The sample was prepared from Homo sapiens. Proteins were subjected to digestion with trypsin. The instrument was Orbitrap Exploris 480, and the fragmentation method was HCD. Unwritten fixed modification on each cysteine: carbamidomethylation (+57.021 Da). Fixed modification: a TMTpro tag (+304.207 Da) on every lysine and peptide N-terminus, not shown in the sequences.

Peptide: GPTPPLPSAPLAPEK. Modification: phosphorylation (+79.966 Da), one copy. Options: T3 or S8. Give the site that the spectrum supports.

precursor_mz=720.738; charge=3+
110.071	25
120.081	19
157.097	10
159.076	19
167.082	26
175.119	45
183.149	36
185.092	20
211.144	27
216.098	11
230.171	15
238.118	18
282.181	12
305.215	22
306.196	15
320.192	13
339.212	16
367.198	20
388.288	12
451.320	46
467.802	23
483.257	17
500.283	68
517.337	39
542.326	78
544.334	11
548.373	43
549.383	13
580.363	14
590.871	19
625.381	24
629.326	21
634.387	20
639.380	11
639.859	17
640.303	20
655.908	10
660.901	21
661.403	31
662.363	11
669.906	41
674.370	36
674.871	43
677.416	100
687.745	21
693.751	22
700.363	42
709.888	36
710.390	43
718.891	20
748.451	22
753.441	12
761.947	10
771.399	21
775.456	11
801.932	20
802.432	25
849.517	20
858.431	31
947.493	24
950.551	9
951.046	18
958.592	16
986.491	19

The observation of b3 at 640.303 and b6 at 947.493 is consistent with T3 and inconsistent with S8. Site: T3. Peptide: GPT[Phospho]PPLPSAPLAPEK.

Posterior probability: 99%
Fragment annotation: int. APL 282.181 | cleaved tag 305.215 | y3(2+) 339.212 | y1 451.320 | b3-H3PO4 542.326 | y2 580.363 | b4-H3PO4 639.380 | b3 640.303 | y3 677.416 | y4 748.451 | b6-H3PO4 849.517 | b6 947.493 | y6 958.592